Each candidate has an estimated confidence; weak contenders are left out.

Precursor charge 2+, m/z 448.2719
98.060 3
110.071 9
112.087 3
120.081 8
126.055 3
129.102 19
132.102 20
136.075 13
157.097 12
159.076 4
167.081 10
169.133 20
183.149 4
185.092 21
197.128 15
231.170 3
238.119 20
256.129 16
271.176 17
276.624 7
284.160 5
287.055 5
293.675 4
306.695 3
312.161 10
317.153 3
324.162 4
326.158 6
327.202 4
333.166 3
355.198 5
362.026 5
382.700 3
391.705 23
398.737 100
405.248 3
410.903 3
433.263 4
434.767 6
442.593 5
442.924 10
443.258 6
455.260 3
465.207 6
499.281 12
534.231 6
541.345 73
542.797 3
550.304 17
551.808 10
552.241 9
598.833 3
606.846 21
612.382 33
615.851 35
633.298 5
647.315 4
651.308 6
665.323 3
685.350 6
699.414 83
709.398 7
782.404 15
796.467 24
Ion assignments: 132.102 y1 +L, 231.170 y2 +V, 541.345 y5 +PGR, 271.176 y5++, 612.382 y6 +A, 306.695 y6++, 699.414 y7 +S, 796.467 y8 +P, 398.737 y8++, 197.128 b2 +VP, 284.160 b3 +S, 355.198 b4 +A, 169.133 a2, 327.202 a4, 157.097 PS-CO internal, 159.076 SA internal, 167.081 PS-H2O internal, 185.092 PS internal, 238.119 PSA-H2O internal, 256.129 PSA internal, 112.087 imm. R-NH3
Sequence: VPSAPGRVL (confidence 0.99)
PTMs: none | Bonds covered: 6 of 8 | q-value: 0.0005 | Protein's organism: Homo sapiens | Observed mass: 894.529 Da | Order taken from the database: P5-R7

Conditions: Biological source: Homo sapiens. Sample details: strain: LP-1; material: cell line MHC class I immunopeptides; extract: 35% acetonitrile C18 elution. The experiment did not involve protease digestion of the sample. Spectra from Q Exactive, fragmentation method HCD.